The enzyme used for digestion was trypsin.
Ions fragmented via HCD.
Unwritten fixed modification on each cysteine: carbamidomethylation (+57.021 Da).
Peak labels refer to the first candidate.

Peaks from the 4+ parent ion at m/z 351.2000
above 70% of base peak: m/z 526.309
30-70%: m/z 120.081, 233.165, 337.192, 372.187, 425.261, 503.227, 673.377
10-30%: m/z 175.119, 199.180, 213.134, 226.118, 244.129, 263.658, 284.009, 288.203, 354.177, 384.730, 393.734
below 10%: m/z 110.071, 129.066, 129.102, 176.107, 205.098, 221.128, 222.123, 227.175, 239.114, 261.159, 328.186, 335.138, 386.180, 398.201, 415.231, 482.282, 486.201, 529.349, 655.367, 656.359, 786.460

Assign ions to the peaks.
175.119 y1+; 288.203 y2+; 425.261 y3+; 213.134 y3++; 526.309 y4+; 263.658 y4++; 176.107 y4+++; 673.377 y5+; 337.192 y5++; 786.460 y6+; 393.734 y6++; 244.129 b2+; 372.187 b3+; 503.227 b4+; 655.367 y5-H2O+; 328.186 y5-H2O++; 384.730 y6-H2O++; 226.118 b2-H2O+; 354.177 b3-H2O+; 486.201 b4-NH3+; 199.180 internal LL-CO; 227.175 internal LL; 233.165 internal LF-CO; 239.114 internal TH; 261.159 internal LF; 386.180 internal FTH; 110.071 immonium H; 120.081 immonium F

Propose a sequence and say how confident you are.
DKQMLLFTHIR - 90%